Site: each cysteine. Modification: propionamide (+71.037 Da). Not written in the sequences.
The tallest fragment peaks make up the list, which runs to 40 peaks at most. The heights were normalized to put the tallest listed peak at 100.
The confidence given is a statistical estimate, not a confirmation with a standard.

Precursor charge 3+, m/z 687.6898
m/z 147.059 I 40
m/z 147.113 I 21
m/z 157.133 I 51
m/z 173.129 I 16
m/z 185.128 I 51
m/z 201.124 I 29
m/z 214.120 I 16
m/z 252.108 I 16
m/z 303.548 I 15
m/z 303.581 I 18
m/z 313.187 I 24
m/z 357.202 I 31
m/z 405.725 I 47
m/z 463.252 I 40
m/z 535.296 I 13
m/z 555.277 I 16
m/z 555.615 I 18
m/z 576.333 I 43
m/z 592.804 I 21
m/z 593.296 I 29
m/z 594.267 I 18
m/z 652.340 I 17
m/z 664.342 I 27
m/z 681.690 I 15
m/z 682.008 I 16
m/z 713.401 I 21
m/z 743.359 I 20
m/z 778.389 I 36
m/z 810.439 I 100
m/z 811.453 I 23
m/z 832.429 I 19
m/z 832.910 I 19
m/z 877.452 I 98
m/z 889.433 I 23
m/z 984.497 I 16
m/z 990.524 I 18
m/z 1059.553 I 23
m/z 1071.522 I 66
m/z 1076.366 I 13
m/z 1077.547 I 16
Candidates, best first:
1) ALVNHENVISCPHLGASTK (confident)
Chemical formula: C88H145N27O28S; Calculated mass: 2060.0473 Da; Error: +0.1 ppm; Explained intensity: 79%; Cleavages seen: 14 of 18; Precursor neutral mass: 2060.048 Da; Order taken from the database: A1-L2, G15-T18
Fragment matches:
  810.439 y8
  877.452 b8
  1071.522 y10
  185.128 b2
  157.133 a2
  405.725 y8²⁺
  576.333 y6
  463.252 y5
  778.389 b7
  357.202 y7²⁺
  593.296 y16³⁺
  201.124 internal-IS
  664.342 b6
  889.433 y16²⁺
  1059.553 b10-H2O
  592.804 y11²⁺
  713.401 y7
  147.113 y1
  743.359 b13²⁺
  832.429 y15²⁺
  990.524 b9
  173.129 internal-IS-CO
  984.497 y9
  214.120 internal-VN
  682.008 precursor-NH3³⁺
  252.108 internal-NH
  681.690 precursor-H2O³⁺
  535.296 b5

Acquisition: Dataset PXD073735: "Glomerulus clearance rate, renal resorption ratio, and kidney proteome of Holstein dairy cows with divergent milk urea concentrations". The sample was prepared from Bos taurus. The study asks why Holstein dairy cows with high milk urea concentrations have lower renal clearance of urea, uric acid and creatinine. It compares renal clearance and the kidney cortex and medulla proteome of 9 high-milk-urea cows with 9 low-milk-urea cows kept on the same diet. The sample: strain: German Holstein; material: kidney cortex and medulla; medium: total mixed ration, 15% crude protein. Proteins were digested with trypsin. Acquired on Q Exactive HF.